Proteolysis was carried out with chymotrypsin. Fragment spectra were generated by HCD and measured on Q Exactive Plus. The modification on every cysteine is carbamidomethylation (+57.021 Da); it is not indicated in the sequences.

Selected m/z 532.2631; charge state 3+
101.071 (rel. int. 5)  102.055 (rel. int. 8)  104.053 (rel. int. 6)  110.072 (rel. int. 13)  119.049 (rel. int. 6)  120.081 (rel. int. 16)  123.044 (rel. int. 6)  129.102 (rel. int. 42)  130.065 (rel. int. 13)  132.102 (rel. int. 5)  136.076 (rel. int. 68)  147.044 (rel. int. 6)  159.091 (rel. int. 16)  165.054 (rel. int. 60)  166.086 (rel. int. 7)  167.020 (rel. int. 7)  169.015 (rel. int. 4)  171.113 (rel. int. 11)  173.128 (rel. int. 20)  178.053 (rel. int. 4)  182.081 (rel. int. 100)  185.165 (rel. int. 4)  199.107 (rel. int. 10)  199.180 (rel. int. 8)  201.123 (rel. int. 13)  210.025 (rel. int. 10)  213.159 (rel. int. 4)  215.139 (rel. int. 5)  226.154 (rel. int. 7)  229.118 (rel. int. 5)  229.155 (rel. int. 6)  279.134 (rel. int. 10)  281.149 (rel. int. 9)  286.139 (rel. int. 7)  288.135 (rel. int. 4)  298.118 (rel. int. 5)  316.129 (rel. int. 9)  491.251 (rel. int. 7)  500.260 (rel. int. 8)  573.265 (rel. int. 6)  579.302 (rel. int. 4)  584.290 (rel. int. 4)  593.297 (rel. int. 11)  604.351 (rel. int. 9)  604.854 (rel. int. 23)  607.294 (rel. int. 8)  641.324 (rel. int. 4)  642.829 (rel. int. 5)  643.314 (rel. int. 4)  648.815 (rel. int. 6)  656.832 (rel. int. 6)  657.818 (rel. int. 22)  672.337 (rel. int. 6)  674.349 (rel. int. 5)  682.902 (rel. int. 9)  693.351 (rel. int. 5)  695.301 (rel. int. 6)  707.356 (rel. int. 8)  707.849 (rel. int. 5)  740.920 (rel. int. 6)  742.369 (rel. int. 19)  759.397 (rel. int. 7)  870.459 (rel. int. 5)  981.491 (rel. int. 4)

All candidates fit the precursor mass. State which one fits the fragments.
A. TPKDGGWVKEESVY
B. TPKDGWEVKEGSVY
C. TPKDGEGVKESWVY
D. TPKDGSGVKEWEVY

Option D. b and y ions matched in the spectrum: 5 for A, 5 for B, 5 for C and 9 for D.

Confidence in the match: almost certain, 99%
Annotation: 102.055 immonium E, 136.076 immonium Y, 159.091 immonium W, 171.113 a2, 182.081 y1, 199.107 b2, 201.123 EV-CO internal, 226.154 PK internal, 229.118 EV internal, 281.149 y2, 288.135 EW-CO internal, 298.118 EW-H2O internal, 316.129 EW internal, 491.251 b10-H2O(2+), 500.260 b10(2+), 573.265 KEWE internal, 584.290 b11-H2O(2+), 593.297 b11(2+), 648.815 b12-H2O(2+), 657.818 b12(2+), 707.356 b13(2+), 742.369 b8, 870.459 b9, 981.491 b10-H2O